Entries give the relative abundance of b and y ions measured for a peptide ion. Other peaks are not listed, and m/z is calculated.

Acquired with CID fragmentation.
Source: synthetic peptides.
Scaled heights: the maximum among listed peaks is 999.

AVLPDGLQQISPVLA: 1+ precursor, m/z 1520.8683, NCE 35
666.382	30	b7
727.435	30	y7
794.441	90	b8
855.493	50	y8
922.499	280	b9
1025.599	80	y10
1035.583	999	b10
1122.615	879	b11
1219.668	90	b12
1237.679	699	y12
1318.737	599	b13
1350.763	330	y13
1431.821	999	b14

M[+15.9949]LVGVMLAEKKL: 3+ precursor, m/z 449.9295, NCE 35
132.102	100	y1
261.127	150	b2
294.689	100	y5++
351.231	100	y6++
360.195	150	b3
417.217	300	b4
466.286	50	y8++
494.797	699	y9++
517.334	50	y4
544.331	999	y10++
544.796	949	b10++
588.372	100	y5
600.873	300	y11++
608.843	300	b11++
647.326	50	b6
701.456	50	y6

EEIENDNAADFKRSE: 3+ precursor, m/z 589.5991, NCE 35
259.092	30	b2
333.682	40	y5++
372.177	10	b3
391.194	80	y3
426.714	60	y7++
462.233	80	y8++
501.219	20	b4
519.289	170	y4
576.768	460	y10++
633.789	869	y11++
698.310	999	y12++
754.852	440	y13++
810.368	20	b14++

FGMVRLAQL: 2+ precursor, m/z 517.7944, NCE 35
205.097	80	b2
260.160	190	y2
331.198	60	y3
336.138	130	b3
350.229	20	y6++
388.218	70	b7++
415.749	130	y7++
435.206	130	b4
444.282	300	y4
452.247	999	b8++
591.307	210	b5
600.383	340	y5
699.451	330	y6
704.391	210	b6
775.428	839	b7
830.492	170	y7
887.513	130	y8
903.487	230	b8

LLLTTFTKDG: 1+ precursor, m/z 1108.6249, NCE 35
420.209	50	y4
441.307	20	b4
542.355	30	b5
567.277	110	y5
668.325	130	y6
689.423	110	b6
769.373	180	y7
790.471	120	b7
882.457	190	y8
918.566	160	b8
995.541	20	y9
1033.593	999	b9

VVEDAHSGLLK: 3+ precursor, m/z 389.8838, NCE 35
199.144	90	b2
363.219	90	y7++
420.732	30	y8++
443.214	30	b4
485.254	999	y9++
517.334	10	y5
534.788	310	y10++

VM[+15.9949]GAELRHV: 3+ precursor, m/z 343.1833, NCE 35
118.086	30	y1
247.111	90	b2
255.145	10	y2
262.669	699	y4++
304.133	70	b3
327.190	30	y5++
362.709	20	y6++
375.170	10	b4
391.219	949	y7++
411.246	20	y3
455.732	180	b8++
464.737	999	y8++
504.212	130	b5
524.330	20	y4
653.373	10	y5

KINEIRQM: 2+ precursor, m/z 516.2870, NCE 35
242.186	49	b2
278.117	24	y2
338.676	24	y5++
356.229	12	b3
377.732	24	b6++
395.697	12	y6++
434.218	207	y3
441.761	110	b7++
452.239	37	y7++
485.272	317	b4
547.302	305	y4
598.356	73	b5
676.345	146	y5
754.457	61	b6
790.388	999	y6
903.472	573	y7